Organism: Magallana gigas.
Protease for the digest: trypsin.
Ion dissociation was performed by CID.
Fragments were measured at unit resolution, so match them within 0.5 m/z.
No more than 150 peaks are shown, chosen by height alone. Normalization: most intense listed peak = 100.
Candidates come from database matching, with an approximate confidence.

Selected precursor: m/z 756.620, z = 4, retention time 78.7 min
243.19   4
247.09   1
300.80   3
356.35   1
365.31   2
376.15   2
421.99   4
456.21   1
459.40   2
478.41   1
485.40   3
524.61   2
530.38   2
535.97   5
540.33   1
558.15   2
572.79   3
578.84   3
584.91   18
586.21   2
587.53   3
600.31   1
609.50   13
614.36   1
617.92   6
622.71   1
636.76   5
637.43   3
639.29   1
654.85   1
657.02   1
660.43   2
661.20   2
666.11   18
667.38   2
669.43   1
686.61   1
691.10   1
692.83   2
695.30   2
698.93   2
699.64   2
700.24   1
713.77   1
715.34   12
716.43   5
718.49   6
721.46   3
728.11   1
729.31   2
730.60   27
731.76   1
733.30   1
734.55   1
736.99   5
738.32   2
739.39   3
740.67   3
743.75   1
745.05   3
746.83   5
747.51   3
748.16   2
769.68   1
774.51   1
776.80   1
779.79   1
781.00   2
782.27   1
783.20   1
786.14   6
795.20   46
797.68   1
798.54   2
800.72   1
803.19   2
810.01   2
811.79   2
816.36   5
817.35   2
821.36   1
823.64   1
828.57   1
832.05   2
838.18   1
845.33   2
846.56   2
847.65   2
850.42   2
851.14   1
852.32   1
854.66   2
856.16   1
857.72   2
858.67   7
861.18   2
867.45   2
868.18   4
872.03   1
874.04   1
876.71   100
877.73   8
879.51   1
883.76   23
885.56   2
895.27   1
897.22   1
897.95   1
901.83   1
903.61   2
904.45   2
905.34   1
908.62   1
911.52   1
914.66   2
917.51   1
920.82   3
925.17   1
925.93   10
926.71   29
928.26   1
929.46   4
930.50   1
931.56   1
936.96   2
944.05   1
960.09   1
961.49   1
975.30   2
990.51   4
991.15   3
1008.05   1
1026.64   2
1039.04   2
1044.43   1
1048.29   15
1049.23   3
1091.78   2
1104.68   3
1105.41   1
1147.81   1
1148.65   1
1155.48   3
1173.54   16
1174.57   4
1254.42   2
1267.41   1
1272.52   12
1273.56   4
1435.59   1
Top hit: FVEPLETLDEVYEEIM(ox)DLLEDPRGR
Posterior probability: 99%
Mods: oxidation on M16 | Intensity explained: 57% | Cleavages seen: 15 of 24 | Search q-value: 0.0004 | Precursor neutral mass: 3022.451 Da
Fragment assignments:
| m/z | ion |
|---|---|
| 243.19 | y4++ |
| 300.80 | y5++ |
| 365.31 | y6++ |
| 485.40 | y4+ |
| 584.91 | y14+++ |
| 586.21 | b5+ |
| 609.50 | y10++ |
| 666.11 | y11++ |
| 715.34 | b6+ |
| 716.43 | b6+ 13C |
| 718.49 | b12++ |
| 730.60 | y12++ |
| 795.20 | y13++ |
| 816.36 | b7+ |
| 817.35 | b7+ 13C |
| 876.71 | y14++ |
| 883.76 | y22+++ |
| 925.93 | y15++ |
| 929.46 | b8+ |
| 930.50 | b8+ 13C |
| 990.51 | y16++ |
| 1048.29 | y17++ |
| 1104.68 | y18++ |
| 1173.54 | b10+ |
| 1174.57 | b10+ 13C |
| 1272.52 | b11+ |
| 1273.56 | b11+ 13C |